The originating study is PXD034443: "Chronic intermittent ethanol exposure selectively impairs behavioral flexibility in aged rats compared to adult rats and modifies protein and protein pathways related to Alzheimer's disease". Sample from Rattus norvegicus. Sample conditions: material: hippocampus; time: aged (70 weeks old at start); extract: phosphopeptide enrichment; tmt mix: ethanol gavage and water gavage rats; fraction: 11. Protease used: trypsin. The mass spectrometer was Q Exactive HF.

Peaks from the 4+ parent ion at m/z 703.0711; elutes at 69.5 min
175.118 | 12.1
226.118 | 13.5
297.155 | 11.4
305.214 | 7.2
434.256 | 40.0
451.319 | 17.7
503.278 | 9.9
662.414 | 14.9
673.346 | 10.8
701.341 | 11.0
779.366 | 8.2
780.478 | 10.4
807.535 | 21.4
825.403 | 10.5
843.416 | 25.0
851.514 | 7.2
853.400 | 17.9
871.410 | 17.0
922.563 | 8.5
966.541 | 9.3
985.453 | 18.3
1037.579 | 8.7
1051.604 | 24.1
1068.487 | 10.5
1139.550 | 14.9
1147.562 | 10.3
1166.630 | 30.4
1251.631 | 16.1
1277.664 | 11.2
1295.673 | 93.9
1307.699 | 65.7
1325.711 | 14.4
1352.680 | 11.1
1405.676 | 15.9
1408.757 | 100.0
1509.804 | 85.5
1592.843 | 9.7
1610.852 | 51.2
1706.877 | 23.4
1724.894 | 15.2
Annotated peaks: 175.118 -> y1 | 305.214 -> whole tag | 434.256 -> b1 | 503.278 -> b2-H3PO4 | 807.535 -> y4 | 922.563 -> y5 | 1051.604 -> y6 | 1166.630 -> y7 | 1277.664 -> y8-H2O | 1295.673 -> y8 | 1408.757 -> y9 | 1509.804 -> y10 | 1592.843 -> y11-H2O | 1610.852 -> y11 | 1706.877 -> y12-H2O | 1724.894 -> y12
Peptide candidates: {"(tmtpro)-ES(ph)S(ph)ESTNTTIEDEDTK(tmtpro)VR": 0.30, "(tmtpro)-ES(ph)SES(ph)TNTTIEDEDTK(tmtpro)VR": 0.20, "(tmtpro)-ESS(ph)ES(ph)TNTTIEDEDTK(tmtpro)VR": 0.15, "(tmtpro)-ES(ph)SESTNT(ph)TIEDEDTK(tmtpro)VR": 0.05}
Neutral mass: 2808.255 Da